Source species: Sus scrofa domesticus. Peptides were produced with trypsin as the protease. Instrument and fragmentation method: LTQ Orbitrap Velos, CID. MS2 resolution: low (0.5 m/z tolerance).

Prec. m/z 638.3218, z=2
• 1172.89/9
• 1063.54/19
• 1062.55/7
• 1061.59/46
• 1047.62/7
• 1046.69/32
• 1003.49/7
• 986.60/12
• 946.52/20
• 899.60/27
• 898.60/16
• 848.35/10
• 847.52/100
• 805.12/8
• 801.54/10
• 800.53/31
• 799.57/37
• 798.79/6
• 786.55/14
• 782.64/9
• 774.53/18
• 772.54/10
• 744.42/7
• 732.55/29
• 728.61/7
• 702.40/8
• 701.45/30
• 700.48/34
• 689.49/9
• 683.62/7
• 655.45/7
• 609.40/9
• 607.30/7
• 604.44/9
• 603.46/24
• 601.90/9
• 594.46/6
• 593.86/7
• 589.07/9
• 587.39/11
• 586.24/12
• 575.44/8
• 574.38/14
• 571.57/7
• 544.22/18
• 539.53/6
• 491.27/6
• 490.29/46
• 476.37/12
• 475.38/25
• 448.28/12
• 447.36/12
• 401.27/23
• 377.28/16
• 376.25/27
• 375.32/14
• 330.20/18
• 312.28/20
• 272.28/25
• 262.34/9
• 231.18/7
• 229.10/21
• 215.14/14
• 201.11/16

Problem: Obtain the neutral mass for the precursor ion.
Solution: Result 1274.629 Da; calc: (m/z − 1.00728) × 2.

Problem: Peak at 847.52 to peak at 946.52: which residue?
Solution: Peak-to-peak difference 99.00; matches valine (V), residue mass 99.07.

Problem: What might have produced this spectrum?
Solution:
- LTDVDELDLSR [0.99]

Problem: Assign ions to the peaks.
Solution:
b2	215.14
y2	262.34
b3-H2O	312.28
b3	330.20
y3	375.32
a4	401.27
y4	490.29
y4 isotope	491.27
b5	544.22
y5	603.46
y5 isotope	604.44
b6-H2O	655.45
y6	732.55
b7	786.55
y7	847.52
y7 isotope	848.35
y8	946.52
a9	986.60
y9	1061.59
y9 isotope	1062.55

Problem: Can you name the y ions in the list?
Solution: y2, y3, y4, y5, y6, y7, y8 and y9.

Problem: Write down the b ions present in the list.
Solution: b2, b3, b5 and b7.

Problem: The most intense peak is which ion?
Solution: m/z 847.52 represents y7, namely the last 7 residues (DELDLSR), charge 1+.

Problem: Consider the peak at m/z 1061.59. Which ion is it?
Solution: m/z: 1061.59 | Ion: y9 | Description: the last 9 residues (DVDELDLSR), charge 1+